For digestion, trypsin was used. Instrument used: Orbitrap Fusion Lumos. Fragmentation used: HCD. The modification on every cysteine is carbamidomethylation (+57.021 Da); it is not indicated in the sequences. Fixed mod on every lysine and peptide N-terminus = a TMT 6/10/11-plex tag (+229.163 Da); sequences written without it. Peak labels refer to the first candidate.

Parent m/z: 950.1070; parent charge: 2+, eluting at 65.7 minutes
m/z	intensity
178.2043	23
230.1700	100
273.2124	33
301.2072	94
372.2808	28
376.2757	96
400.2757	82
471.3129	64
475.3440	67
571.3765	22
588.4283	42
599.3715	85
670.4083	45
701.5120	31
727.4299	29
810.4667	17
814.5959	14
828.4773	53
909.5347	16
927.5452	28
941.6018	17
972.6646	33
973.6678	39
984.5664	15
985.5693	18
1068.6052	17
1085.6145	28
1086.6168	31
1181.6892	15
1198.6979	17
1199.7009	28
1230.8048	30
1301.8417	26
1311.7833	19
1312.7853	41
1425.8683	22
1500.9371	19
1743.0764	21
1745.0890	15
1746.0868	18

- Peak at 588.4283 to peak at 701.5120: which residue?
  The gap equals 113.0837 and corresponds to leucine or isoleucine (L/I), which has a residue mass of 113.0841.

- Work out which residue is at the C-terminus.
  Lysine, K.

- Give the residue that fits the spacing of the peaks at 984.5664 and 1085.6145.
  With a residue mass of 101.0477, threonine (T) matches the gap of 101.0481.

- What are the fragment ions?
  - tag ion, 230.1700
- y1, 376.2757
- b1, 301.2072
- b4, 599.3715
- b2, 400.2757
- y2, 475.3440
- b3, 471.3129
- b7, 828.4773
- b5, 670.4083
- y3, 588.4283
- y7 M+1, 973.6678
- y7, 972.6646
- a1, 273.2124
- y4, 701.5120
- b10 M+1, 1086.6168
- b6, 727.4299
- b10, 1085.6145
- a2, 372.2808
- b8, 927.5452
- a4, 571.3765
- b12, 1311.7833
- b9 M+1, 985.5693
- b7-18, 810.4667
- b11, 1198.6979
- b8-18, 909.5347
- b9, 984.5664
- y5, 814.5959

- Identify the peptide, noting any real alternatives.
  - AVAQAGTVGTLLIVK 0.99

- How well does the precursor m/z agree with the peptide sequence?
  Using the theoretical m/z of 950.1058, one obtains an error of +1.3 ppm.